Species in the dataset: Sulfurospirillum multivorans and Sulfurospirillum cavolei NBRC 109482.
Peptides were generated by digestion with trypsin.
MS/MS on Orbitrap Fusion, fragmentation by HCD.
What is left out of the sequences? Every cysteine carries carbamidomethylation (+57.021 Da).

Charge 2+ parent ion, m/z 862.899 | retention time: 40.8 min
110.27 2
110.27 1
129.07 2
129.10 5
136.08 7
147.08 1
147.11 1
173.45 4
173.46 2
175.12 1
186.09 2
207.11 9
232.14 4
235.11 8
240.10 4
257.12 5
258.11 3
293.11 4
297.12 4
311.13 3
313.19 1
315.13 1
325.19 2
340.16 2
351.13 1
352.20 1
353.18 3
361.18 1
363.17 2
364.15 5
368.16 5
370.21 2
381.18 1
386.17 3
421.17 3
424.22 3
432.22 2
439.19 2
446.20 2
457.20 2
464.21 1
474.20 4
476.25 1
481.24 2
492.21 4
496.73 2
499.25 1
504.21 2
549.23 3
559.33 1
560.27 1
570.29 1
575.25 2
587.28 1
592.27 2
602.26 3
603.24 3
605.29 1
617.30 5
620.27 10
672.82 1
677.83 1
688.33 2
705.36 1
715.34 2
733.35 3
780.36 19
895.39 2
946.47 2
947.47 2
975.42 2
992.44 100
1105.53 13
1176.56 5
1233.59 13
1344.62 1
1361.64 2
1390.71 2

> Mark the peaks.
129.07: internal GA; 136.08: immonium Y; 175.12: y1; 186.09: internal QG; 207.11: a2; 232.14: y2; 235.11: b2; 240.10: internal EQ-H2O; 257.12: internal QGA; 258.11: internal EQ; 293.11: internal YE; 297.12: internal EQG-H2O; 315.13: internal EQG; 361.18: y3; 364.15: b3; 370.21: internal QGAI; 386.17: internal EQGA; 421.17: internal YEQ; 432.22: y4; 439.19: y8-H2O++; 464.21: a4; 474.20: b4-H2O; 492.21: b4; 496.73: y9++; 549.23: b5; 560.27: y5; 592.27: a6; 602.26: b6-H2O; 603.24: b6-NH3; 617.30: y6; 620.27: b6; 705.36: a7; 715.34: b7-H2O; 733.35: b7; 780.36: y7; 895.39: y8; 975.42: y9-NH3; 992.44: y9; 1105.53: y10; 1176.56: y11; 1233.59: y12; 1344.62: y13-NH3; 1361.64: y13

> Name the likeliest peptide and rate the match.
AYEQGAIPDYGQAEGR
Probability: 0.99

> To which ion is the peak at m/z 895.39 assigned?
m/z 895.39, ion y8, the last 8 residues (DYGQAEGR), charge 1+.

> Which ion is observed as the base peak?
m/z 992.44 is assigned as y9, that is, the last 9 residues (PDYGQAEGR), charge 1+.

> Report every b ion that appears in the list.
b2, b3, b4, b5, b6 and b7.

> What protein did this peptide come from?
Oxidoreductase, glutamate synthase [NADPH] small chain-like protein (SMUL_1304, A0AA86DZ96, Sulfurospirillum multivorans), residues 137 to 152.